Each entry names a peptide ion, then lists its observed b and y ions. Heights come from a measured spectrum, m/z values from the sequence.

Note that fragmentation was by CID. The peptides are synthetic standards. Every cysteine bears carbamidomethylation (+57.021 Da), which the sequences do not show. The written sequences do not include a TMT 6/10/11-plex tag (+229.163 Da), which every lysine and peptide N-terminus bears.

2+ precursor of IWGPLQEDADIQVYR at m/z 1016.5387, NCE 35
> 1857.958;6% b_14
> 1694.895;6% b_13
> 1689.823;64% y_14
> 1595.827;6% b_12
> 1503.744;56% y_13
> 1467.768;10% b_11
> 1446.722;38% y_12
> 1354.684;81% b_10
> 1349.670;3% y_11
> 1239.657;6% b_9
> 1236.585;12% y_10
> 1168.620;63% b_8
> 1108.527;17% y_9
> 1053.593;11% b_7
> 979.484;19% y_8
> 924.550;17% b_6
> 864.457;67% y_7
> 845.415;8% y_14++
> 796.492;12% b_5
> 793.420;6% y_6
> 752.376;1% y_13++
> 723.865;3% y_12++
> 683.408;2% b_4
> 678.393;100% y_5
> 586.355;20% b_3
> 565.309;8% y_4
> 529.334;25% b_2
> 437.251;4% y_3
> 343.254;22% b_1
> 338.182;2% y_2

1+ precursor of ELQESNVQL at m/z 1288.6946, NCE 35
> 1157.600;89% b_8
> 1029.541;100% b_7
> 930.473;66% b_6
> 817.405;1% y_7
> 816.430;14% b_5
> 729.398;25% b_4
> 600.355;15% b_3
> 472.297;6% b_2

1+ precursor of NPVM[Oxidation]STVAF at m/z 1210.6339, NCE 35
> 1045.555;99% b_8
> 974.518;100% b_7
> 875.449;37% b_6
> 867.428;10% y_8
> 774.402;9% b_5
> 687.370;11% b_4
> 540.334;15% b_3
> 441.266;3% b_2
> 344.213;5% b_1

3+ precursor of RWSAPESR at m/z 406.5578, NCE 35
> 730.420;1% b_4
> 646.315;1% y_6
> 559.283;2% y_5
> 522.277;5% b_7++
> 488.246;15% y_4
> 478.761;100% b_6++
> 414.240;4% b_5++
> 391.194;4% y_3
> 386.271;3% b_1
> 365.714;6% b_4++
> 330.195;2% b_3++
> 286.679;2% b_2++
> 262.151;44% y_2
> 244.627;6% y_4++
> 193.639;2% b_1++
> 175.119;3% y_1

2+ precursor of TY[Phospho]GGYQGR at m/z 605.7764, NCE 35
> 1036.434;54% b_7
> 979.412;86% b_6
> 880.335;27% y_7
> 851.354;84% b_5
> 688.290;57% b_4
> 637.305;19% y_6
> 631.269;11% b_3
> 580.284;31% y_5
> 574.248;100% b_2
> 523.262;30% y_4
> 360.199;24% y_3
> 331.218;19% b_1
> 290.646;1% y_5++
> 262.135;3% y_4++
> 232.140;28% y_2
> 175.119;10% y_1

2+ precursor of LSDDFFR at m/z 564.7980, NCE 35
> 954.477;8% b_6
> 807.409;15% b_5
> 786.342;8% y_6
> 699.310;2% y_5
> 660.340;100% b_4
> 584.283;42% y_4
> 545.313;71% b_3
> 469.256;100% y_3
> 430.286;6% b_2
> 343.254;12% b_1
> 322.187;3% y_2
> 175.119;11% y_1

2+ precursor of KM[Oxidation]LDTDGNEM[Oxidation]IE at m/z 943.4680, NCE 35
> 1478.756;4% b_9
> 1178.649;50% b_6
> 1063.622;4% b_5
> 962.575;38% b_4
> 924.362;17% y_8
> 869.941;100% b_11++
> 847.548;8% b_3
> 813.399;92% b_10++
> 739.882;83% b_9++
> 708.287;29% y_6
> 675.360;8% b_8++
> 589.828;50% b_6++
> 587.428;8% b_1

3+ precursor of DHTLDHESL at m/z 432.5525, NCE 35
> 814.394;4% y_7
> 811.415;7% b_5
> 713.346;13% y_6
> 696.388;4% b_4
> 600.262;17% y_5
> 583.304;87% b_3
> 539.262;100% b_7++
> 485.235;4% y_4
> 482.256;30% b_2
> 476.230;2% y_8++
> 474.740;33% b_6++
> 407.701;17% y_7++
> 406.211;11% b_5++
> 357.177;7% y_6++
> 348.698;4% b_4++
> 348.177;13% y_3
> 345.197;17% b_1
> 292.156;26% b_3++
> 241.632;15% b_2++
> 219.134;35% y_2
> 132.102;9% y_1

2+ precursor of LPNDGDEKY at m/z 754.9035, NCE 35
> 1166.553;99% y_8
> 1069.500;3% y_7
> 970.468;9% b_7
> 955.457;6% y_6
> 841.425;62% b_6
> 840.430;88% y_5
> 783.409;2% y_4
> 726.398;2% b_5
> 669.377;100% b_4
> 668.382;56% y_3
> 664.367;25% b_8++
> 583.780;14% y_8++
> 554.350;3% b_3
> 539.339;15% y_2
> 343.254;43% b_1